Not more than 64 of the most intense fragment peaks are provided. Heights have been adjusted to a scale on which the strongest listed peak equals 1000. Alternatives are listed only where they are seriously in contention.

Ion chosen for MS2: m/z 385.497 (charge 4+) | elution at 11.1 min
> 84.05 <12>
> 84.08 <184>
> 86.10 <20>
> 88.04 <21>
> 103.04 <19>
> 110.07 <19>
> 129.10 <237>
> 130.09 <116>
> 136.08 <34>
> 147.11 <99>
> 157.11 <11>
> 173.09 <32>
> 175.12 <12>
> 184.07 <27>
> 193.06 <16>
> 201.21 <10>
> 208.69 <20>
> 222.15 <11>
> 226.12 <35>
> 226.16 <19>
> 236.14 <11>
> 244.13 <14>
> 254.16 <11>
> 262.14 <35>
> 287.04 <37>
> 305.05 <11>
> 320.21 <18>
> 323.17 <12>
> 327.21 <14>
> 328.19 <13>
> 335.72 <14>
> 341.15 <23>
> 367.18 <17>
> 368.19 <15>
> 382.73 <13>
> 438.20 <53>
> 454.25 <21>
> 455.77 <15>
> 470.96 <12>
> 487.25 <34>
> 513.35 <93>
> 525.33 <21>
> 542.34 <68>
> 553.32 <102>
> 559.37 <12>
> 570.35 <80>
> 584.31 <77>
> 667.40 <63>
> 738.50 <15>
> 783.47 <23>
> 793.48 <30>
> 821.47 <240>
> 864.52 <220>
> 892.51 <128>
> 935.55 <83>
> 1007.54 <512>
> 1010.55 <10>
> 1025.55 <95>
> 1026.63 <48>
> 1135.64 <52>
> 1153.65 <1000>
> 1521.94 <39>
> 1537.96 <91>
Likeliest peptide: RKEKKMPKPRLK (confidence 0.90)
Bond coverage: 5 of 11
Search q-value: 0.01
From protein: Nuclear ubiquitous casein and cyclin-dependent kinase substrate 1 (NUCKS1, Q9H1E3)
Taxon: Homo sapiens
Precursor neutral mass: 1537.959 Da
Annotation: 129.10 = y1-H2O+; 84.08 = Imm-K-NH3; 130.09 = y1-NH3+; 147.11 = y1+; 513.35 = y4+; 542.34 = b4+; 1026.63 = b8+; 783.47 = b6-H2O+; 86.10 = Imm-L/I; 738.50 = y6+; 335.72 = b5++; 84.05 = Imm-E-H2O
Probably mixed in: RRSAVPPGADK, charge 3, m/z 385.22; its peaks: 262.14 = y2+; 487.25 = y5+; 570.35 = b5+; 584.31 = y6+; 667.40 = b6+; 821.47 = b8+; 892.51 = b9+; 1007.54 = b10+

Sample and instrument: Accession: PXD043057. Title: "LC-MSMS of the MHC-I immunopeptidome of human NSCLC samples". The specimen is from Homo sapiens. These are peptides measured without any protease digest. The instrument was orbitrap.